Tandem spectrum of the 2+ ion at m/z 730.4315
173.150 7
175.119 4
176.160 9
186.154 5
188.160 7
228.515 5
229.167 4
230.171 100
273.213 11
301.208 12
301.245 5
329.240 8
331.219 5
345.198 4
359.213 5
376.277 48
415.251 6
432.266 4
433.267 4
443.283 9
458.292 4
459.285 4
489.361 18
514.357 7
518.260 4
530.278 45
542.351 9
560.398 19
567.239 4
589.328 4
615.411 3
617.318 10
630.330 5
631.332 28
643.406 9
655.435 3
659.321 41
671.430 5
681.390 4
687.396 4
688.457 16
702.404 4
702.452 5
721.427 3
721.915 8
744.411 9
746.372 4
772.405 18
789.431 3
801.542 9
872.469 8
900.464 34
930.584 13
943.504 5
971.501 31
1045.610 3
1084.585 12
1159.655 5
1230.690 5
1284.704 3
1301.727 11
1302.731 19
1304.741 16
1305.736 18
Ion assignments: y1 at 376.28, y2 at 489.36, y3 at 560.40, y4 at 688.46, y5 at 801.54, y6 at 930.58, y7 at 1045.61, y8 at 1159.66, b1 at 301.21, b2 at 415.25, b3 at 530.28, b4 at 659.32, b5 at 772.41, b6 at 900.46, b7 at 971.50, b8 at 1084.59, y4-NH3 at 671.43, a1 at 273.21, a5 at 744.41, a6 at 872.47, a7 at 943.50, precursor-H2O++ at 721.43, precursor-NH3++ at 721.92, tag ion at 230.17
Possible identities: {"[TMT6plex]-ANDEIQAIK[TMT6plex]": 0.99}
Mods: a TMT 6/10/11-plex tag on the N-terminus and a TMT 6/10/11-plex tag on K9 | Precursor error: +2.5 ppm | Bonds covered: 8 of 8 | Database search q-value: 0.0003 | Measured neutral mass: 1458.848 Da

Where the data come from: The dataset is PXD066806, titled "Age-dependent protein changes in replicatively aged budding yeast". The sample analysed here came from Saccharomyces cerevisiae. Experimental condition: strain: BY4743 (diploid); material: isolated nuclei. Peptides were generated by digestion with trypsin. The mass spectrometer used for acquisition was Q Exactive.